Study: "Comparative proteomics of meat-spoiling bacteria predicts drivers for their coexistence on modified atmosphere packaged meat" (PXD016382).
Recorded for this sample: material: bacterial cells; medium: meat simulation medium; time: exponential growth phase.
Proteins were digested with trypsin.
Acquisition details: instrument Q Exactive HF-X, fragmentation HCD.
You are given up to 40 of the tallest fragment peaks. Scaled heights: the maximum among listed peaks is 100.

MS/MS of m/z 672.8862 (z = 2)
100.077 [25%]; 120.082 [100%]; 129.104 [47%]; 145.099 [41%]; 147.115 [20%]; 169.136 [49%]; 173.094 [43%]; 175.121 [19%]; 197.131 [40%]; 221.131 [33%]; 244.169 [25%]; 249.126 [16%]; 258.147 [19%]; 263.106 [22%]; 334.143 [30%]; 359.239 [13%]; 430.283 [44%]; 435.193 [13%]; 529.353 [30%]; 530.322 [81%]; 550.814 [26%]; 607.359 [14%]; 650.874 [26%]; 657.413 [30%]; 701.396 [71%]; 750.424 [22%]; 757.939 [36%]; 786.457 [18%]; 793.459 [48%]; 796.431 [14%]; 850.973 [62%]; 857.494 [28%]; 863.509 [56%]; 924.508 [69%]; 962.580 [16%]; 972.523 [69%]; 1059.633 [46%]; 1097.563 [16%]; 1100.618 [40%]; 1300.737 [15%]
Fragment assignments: [(147.115, "y1 +K"), (750.424, "y6"), (863.509, "y7 +I"), (962.580, "y8 +V"), (1059.633, "y9 +P"), (530.322, "y9^2"), (129.104, "y1-18"), (258.147, "a3")]
Interpretation: N(+0.98)GLPVINNYVLK (prob. 85%)
Elemental formula: C62H101N15O18; Calculated mass: 1343.7449 Da; Error: +9.6 ppm; Share of listed intensity explained: 21%; Observed mass: 1343.758 Da; Residues whose order the peaks leave open: N1-L3, N7-L11